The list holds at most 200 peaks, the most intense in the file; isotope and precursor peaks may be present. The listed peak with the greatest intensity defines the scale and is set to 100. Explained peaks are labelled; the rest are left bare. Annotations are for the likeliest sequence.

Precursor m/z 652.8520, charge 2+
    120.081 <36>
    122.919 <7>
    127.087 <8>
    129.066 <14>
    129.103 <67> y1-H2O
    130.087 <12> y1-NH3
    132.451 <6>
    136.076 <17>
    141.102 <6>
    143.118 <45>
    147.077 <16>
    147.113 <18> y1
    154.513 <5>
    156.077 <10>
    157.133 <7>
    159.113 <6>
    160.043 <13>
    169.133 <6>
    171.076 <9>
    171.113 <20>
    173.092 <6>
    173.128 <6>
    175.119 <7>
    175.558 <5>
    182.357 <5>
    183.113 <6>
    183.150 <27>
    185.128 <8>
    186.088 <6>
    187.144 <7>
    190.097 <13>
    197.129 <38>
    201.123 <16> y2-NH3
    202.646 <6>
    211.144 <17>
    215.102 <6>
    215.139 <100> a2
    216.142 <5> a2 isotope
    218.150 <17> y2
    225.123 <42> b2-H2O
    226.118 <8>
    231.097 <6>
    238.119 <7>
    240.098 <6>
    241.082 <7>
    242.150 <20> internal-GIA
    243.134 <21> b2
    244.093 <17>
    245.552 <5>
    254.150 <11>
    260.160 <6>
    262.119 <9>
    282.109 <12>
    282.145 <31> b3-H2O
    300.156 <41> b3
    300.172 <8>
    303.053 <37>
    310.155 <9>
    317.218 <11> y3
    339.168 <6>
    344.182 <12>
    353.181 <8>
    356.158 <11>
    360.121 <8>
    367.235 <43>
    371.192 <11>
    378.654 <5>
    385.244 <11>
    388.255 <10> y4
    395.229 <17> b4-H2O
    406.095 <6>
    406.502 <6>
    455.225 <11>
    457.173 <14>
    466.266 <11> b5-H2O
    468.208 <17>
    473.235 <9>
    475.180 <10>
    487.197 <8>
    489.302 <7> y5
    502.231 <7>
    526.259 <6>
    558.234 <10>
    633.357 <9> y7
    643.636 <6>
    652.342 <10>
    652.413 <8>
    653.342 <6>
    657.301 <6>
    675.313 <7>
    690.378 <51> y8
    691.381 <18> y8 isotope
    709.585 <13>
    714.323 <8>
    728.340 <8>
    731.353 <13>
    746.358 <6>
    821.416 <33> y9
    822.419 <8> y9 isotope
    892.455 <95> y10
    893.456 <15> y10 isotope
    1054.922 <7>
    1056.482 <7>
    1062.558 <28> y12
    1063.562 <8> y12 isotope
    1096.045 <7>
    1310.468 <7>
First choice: EIGIAMGSGTAVAK (almost certain, 99%)
PTMs: none; Theoretical neutral mass: 1303.6806 Da; Mass error: +6.8 ppm; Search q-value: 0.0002; Termini: one end was not made by the enzyme; Order taken from the database: E1-I2, S8-G9

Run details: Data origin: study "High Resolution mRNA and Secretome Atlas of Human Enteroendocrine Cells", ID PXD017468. The sample material stems from Homo sapiens. Human gut organoids were induced to form enteroendocrine cells by transient NEUROG3 expression to map the hormones and peptides these cells secrete. Conditioned media from forskolin-stimulated organoids were split by a 10 kDa filter, and the endogenous peptide filtrate was analysed by LC-MS. Ileal enteroendocrine organoid secretomes are compared with control organoids in triplicate. Conditions of this sample: material: organoid conditioned medium; treatment: forskolin; dose: 10 µM; time: 24 h secretion after 5 days differentiation; extract: 10 kDa filtrate, endogenous peptides. The digesting enzyme was trypsin. These are HCD spectra acquired on Q Exactive HF.